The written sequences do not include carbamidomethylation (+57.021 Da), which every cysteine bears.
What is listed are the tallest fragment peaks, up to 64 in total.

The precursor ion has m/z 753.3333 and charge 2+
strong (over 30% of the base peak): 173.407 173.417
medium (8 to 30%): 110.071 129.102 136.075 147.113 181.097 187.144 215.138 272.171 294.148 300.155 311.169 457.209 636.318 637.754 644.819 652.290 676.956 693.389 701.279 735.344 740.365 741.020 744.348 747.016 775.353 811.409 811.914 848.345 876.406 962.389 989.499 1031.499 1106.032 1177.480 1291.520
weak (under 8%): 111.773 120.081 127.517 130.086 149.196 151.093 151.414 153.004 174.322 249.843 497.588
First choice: LTNSQNFDEYM(ox)K
Probability correct: 99%
Modified residues: oxidation on M11; Formula: C64H96N16O24S; Explained intensity: 29%; Bonds covered: 8 of 11; Taxon: Homo sapiens; Observed mass: 1504.652 Da; Order taken from the database: L1-T2, S4-Q5, D8-E9
Peak assignments:
147.113 y1
294.148 y2
457.209 y3
701.279 y5
848.345 y6
962.389 y7
1177.480 y9
1291.520 y10
215.138 b2
129.102 y1-H2O
130.086 y1-NH3
637.754 y10-NH3++
311.169 b3-H2O
187.144 a2
120.081 immonium F
136.075 immonium Y

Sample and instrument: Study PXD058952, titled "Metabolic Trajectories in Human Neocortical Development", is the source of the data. Sample from Homo sapiens. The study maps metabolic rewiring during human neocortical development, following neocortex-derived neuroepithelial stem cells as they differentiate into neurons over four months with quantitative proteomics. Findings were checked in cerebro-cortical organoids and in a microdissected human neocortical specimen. Proteins were proteolysed with trypsin. For these measurements the instrument was Orbitrap Fusion and fragmentation was done by HCD.